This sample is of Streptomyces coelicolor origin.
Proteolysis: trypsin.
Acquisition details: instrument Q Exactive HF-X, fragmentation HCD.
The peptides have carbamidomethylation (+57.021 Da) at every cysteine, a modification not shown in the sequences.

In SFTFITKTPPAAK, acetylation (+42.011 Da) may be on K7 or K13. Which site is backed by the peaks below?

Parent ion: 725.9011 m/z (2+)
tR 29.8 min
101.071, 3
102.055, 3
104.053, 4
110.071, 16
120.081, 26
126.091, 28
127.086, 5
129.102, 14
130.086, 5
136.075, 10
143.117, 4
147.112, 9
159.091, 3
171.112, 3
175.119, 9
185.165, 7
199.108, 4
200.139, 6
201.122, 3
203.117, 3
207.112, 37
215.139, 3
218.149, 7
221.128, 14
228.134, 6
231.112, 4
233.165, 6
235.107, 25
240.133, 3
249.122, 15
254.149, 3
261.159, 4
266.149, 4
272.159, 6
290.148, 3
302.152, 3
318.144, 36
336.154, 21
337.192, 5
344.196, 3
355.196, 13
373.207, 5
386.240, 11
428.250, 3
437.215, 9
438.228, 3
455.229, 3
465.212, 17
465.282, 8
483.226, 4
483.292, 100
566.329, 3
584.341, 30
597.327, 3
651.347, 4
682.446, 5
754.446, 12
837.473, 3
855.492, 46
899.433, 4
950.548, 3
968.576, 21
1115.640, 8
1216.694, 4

The modification resides on K7; written in full, SFTFITK(+42.01)TPPAAK. y4 at 386.240, y5 at 483.292 and y6 at 584.341: consistent with K7, not with K13.

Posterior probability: 99%
Explained peaks:
ion	m/z
Imm-F	120.081
Imm-K(ac)-NH3	126.091
y1-H2O	129.102
y1-NH3	130.086
Imm-K(ac)	143.117
y1	147.112
int TP-CO	171.112
int TP	199.108
y2-H2O	200.139
y2-NH3	201.122
a2	207.112
int IT	215.139
y2	218.149
int FT-CO	221.128
int FT-H2O	231.112
int FI-CO	233.165
b2	235.107
int PAA	240.133
int FT	249.122
int FI	261.159
int PPA	266.149
y3-NH3	272.159
b3-H2O	318.144
b3	336.154
int TK(+42.01)T-H2O	355.196
int TK(+42.01)T	373.207
y4	386.240
y8(2+)	428.250
a4	455.229
b4-H2O	465.212
b4	483.226
y5	483.292
y6-H2O	566.329
y6	584.341
y7	754.446
y8-H2O	837.473
y8	855.492
y9	968.576
y10	1115.640
y11	1216.694